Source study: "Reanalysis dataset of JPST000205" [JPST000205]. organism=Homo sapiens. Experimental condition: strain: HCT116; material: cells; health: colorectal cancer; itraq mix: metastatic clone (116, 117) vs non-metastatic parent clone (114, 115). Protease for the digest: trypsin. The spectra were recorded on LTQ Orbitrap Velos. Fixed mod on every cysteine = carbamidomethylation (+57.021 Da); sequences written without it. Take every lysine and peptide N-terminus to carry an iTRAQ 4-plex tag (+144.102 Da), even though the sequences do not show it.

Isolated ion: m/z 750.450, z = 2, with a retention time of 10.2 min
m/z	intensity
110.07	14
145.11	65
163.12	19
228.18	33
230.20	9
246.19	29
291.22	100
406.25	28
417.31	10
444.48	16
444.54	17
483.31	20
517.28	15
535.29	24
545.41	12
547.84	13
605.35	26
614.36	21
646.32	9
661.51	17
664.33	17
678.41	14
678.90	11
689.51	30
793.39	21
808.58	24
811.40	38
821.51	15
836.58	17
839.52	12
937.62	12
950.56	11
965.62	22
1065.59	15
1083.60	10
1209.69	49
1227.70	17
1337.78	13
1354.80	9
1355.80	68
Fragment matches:
291.22 → y1 +K
406.25 → y2 +D
535.29 → y3 +E
664.33 → y4 +E
811.40 → y5 +F
1083.60 → y6 +K
417.31 → b1 +K
689.51 → b2 +K
836.58 → b3 +F
965.62 → b4 +E
483.31 → b4++
547.84 → b5++ +E
1209.69 → b6 +D
605.35 → b6++
517.28 → y3-H2O
646.32 → y4-H2O
793.39 → y5-H2O
1065.59 → y6-H2O
661.51 → a2
808.58 → a3
937.62 → a4
145.11 → intact tag
Peptide candidates:
1) KKFEEDK	0.99
Elemental formula: C57[13C]12H114N14[15N]4O18 | Explained intensity: 63% | Cleavages seen: 6 of 6 | Observed mass: 1498.885 Da